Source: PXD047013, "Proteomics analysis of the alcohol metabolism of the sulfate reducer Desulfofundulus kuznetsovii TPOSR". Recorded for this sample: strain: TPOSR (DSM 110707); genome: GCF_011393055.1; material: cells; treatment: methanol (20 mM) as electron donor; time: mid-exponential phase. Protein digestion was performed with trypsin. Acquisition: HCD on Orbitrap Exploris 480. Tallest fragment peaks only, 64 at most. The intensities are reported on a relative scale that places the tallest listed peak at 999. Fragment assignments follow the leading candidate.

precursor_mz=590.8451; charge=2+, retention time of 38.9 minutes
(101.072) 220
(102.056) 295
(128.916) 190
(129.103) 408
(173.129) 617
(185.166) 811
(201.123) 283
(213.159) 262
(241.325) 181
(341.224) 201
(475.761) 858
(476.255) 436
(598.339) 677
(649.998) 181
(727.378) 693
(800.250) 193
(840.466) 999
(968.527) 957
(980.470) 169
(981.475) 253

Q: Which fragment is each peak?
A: 598.339 [y4], 727.378 [y5], 840.466 [y6], 968.527 [y7], 213.159 [b2], 341.224 [b3], 475.761 [y7-18^2], 476.255 [y7-17^2], 185.166 [a2], 101.072 [Imm-Q], 102.056 [Imm-E]

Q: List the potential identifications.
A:
1. LVQLEYRIF: confident, 99%